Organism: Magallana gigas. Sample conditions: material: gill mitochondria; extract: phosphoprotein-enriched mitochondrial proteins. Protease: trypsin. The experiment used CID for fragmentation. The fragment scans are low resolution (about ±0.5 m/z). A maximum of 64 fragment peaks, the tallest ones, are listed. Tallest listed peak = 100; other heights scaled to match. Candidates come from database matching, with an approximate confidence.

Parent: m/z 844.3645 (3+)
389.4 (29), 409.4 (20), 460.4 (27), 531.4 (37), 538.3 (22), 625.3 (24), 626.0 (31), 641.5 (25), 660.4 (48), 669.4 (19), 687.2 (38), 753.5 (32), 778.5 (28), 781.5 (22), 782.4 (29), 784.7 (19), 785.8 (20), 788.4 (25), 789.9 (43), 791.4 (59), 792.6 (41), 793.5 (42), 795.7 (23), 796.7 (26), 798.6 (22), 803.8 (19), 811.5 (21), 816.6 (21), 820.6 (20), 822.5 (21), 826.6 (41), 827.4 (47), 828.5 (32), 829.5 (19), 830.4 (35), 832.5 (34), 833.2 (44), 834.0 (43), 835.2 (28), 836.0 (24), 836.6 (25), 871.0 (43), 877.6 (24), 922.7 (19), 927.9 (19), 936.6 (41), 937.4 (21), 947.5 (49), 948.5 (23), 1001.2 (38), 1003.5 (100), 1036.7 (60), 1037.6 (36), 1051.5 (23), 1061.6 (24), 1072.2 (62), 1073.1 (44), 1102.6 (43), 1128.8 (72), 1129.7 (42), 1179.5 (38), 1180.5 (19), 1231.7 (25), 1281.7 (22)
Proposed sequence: GFC(cam)HLYSGQEAC(pam)C(cam)VGMEAAITR
Match confidence: 0.75
Alternative assignments: none close
Neutral mass: 2530.072 Da
Fragment ions:
b20 2+ 1128.8
b19 2+ 1072.2
b18 2+ 1036.7
y7 791.4
y9 947.5
y6 660.4
b15 2+ 871.0
b16 2+ 936.6
b17 2+ 1001.2
b10 1179.5
y5 531.4
b11 2+ 626.0
y4 460.4
y11 2+ 641.5
y16 2+ 877.6
y9 isotope 948.5
y11 1281.7
b10 isotope 1180.5